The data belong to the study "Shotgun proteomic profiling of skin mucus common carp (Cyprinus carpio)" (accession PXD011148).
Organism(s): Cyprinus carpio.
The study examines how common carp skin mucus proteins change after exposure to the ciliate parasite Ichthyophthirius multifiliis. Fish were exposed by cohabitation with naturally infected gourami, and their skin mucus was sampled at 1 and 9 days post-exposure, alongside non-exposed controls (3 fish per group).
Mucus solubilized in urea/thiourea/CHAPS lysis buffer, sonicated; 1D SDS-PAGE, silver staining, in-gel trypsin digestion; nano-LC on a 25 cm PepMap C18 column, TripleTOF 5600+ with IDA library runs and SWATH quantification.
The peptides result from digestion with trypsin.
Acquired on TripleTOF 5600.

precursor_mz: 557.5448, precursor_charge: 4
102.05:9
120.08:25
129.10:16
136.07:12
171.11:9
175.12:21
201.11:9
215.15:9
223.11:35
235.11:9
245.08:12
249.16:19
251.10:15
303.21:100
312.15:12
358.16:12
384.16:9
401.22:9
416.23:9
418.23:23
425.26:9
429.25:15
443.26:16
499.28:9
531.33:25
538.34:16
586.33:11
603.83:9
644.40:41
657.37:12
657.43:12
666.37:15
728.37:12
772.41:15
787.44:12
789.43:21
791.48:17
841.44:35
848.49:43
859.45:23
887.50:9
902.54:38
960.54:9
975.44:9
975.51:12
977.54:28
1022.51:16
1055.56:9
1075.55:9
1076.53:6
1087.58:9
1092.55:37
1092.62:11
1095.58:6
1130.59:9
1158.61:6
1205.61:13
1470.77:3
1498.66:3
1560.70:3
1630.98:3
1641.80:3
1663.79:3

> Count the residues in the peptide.
The peptide is 20 residues long.

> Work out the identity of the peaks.
175.12 is y1 | 303.21 is y2 | 418.23 is y3 | 531.33 is y4 | 644.40 is y5 | 791.48 is y6 | 848.49 is y7 | 977.54 is y8 | 1092.55 is y9 | 728.37 is y12^2+ | 443.26 is b5 | 772.41 is b8 | 859.45 is b9 | 1022.51 is b10 | 401.22 is y3-17 | 201.11 is y3-17^2+ | 1075.55 is y9-17 | 425.26 is b5-18 | 538.34 is b6-18 | 841.44 is b9-18 | 245.08 is internal DE | 358.16 is internal LDE | 120.08 is F immonium | 136.07 is Y immonium

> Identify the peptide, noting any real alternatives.
KLGGSLTDSYLDEGFLLDKR
P(correct): 99%

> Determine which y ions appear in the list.
y1, y2, y3, y4, y5, y6, y7, y8, y9 and y12.

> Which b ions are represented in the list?
b5, b8, b9 and b10.

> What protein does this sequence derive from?
T-complex protein 1 subunit beta (A0A8C1RVC7), residues 226 to 245; it is shared, with other genes numbering 19.